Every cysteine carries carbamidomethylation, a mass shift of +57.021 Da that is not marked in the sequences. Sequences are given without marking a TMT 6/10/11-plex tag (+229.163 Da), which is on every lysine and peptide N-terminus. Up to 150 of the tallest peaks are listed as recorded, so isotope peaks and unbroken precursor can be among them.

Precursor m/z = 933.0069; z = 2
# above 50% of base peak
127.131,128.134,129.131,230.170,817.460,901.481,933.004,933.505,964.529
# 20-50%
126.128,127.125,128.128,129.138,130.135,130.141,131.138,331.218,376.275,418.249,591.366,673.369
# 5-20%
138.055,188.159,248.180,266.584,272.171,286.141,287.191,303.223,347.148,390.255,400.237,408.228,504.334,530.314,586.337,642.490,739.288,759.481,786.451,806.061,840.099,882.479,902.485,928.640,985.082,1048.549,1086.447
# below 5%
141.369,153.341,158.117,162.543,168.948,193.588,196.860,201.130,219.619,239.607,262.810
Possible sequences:
1. TSPASLDFPESQK, probability 99%
Molecular formula: C77[13C]8H135N17[15N]2O27 | Cleavages seen: 10 of 12 | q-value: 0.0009 | From protein: Chromosome alignment-maintaining phosphoprotein 1 (CHAMP1, Q96JM3) | Location: 458-470 | Neutral mass: 1863.999 Da
Peak labels: 126.13 reporter ion, 127.13 reporter ion, 127.13 reporter ion, 128.13 reporter ion, 128.13 reporter ion, 129.13 reporter ion, 129.14 reporter ion, 130.14 reporter ion, 130.14 reporter ion, 131.14 reporter ion, 230.17 whole tag, 303.22 a1+, 331.22 b1+, 376.28 y1+, 390.26 a2+, 400.24 b2-H2O+, 418.25 b2+, 504.33 y2+, 586.34 b4+, 591.37 y3+, 673.37 b5+, 786.45 b6+, 817.46 y5+, 901.48 b7+, 902.49 b7+ isotope, 933.00 p++, 933.51 p++ isotope, 964.53 y6+, 1048.55 b8+

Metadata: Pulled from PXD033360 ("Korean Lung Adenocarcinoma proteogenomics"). The specimen is from Homo sapiens. Recorded for this sample: material: lung tissue; clinical group: never-smoker lung adenocarcinoma without EGFR or ALK alteration; extract: tryptic peptides, high-pH reversed-phase fraction, global proteome; fraction: 12. Protein cleavage by trypsin. Acquisition: HCD on Q Exactive.